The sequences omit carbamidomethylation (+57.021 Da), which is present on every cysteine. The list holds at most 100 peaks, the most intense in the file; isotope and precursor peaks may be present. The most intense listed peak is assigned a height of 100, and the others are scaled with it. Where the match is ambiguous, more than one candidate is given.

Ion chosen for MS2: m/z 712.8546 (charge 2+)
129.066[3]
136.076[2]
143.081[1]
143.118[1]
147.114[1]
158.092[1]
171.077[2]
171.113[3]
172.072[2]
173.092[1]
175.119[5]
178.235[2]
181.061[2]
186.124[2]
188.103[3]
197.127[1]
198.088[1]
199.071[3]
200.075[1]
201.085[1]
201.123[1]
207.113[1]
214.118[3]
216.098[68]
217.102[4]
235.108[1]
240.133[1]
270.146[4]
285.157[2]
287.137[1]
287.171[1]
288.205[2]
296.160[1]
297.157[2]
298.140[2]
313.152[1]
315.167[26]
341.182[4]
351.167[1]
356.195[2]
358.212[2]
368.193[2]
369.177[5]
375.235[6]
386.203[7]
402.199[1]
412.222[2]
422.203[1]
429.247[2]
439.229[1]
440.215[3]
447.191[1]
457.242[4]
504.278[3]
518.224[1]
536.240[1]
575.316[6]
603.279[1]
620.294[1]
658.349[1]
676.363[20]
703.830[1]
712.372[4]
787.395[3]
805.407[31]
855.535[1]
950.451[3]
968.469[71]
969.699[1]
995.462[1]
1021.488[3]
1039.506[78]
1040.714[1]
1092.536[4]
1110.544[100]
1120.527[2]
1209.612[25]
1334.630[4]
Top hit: TNVAAYETAESIR
Confidence in the match: confident, 99%
Mods: none | Chemical formula: C60H97N17O23 | Precursor mass error: +0.2 ppm | Backbone bonds with an ion: 11 of 12 | Organism: Trichoplusia ni | Neutral mass: 1423.695 Da
What each peak is: 1110.544 = y10, 1039.506 = y9, 968.469 = y8, 216.098 = b2, 805.407 = y7, 315.167 = b3, 1209.612 = y11, 676.363 = y6, 386.203 = b4, 375.235 = y3, 575.316 = y5, 175.119 = y1, 369.177 = b4-NH3, 1092.536 = y10-H2O, 217.102 = b2 iso1, 457.242 = b5, 787.395 = y7-H2O, 188.103 = a2, 199.071 = b2-NH3, 504.278 = y4, 950.451 = y8-H2O, 1021.488 = y9-H2O, 214.118 = internal-NV, 440.215 = b5-NH3, 171.113 = internal-VA, 358.212 = y3-NH3, 297.157 = b3-H2O, 186.124 = internal-NV-CO, 368.193 = b4-H2O, 136.076 = imm. Y, 285.157 = internal-NVA, 356.195 = internal-NVAA, 429.247 = a5, 288.205 = y2, 298.140 = b3-NH3, 439.229 = b5-H2O, 198.088 = b2-H2O, 143.118 = internal-VA-CO, 287.171 = a3, 235.108 = internal-AY, 201.123 = internal-SI, 603.279 = b6-NH3, 207.113 = internal-AY-CO, 658.349 = y6-H2O, 201.085 = internal-AE, 158.092 = y1-NH3, 173.092 = internal-TA, 200.075 = b2-NH3 iso1, 143.081 = internal-AA

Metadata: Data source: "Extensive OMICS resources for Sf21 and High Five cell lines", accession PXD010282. The study covers Spodoptera frugiperda and Trichoplusia ni. Conditions of this sample: strain: High Five; material: cells; extract: tryptic peptides, high pH reversed-phase prefractionated; method: MaxQuant Andromeda peak list, HCD FTMS. Digestion: trypsin. The software merged each recognised isotope cluster into one peak at charge 1.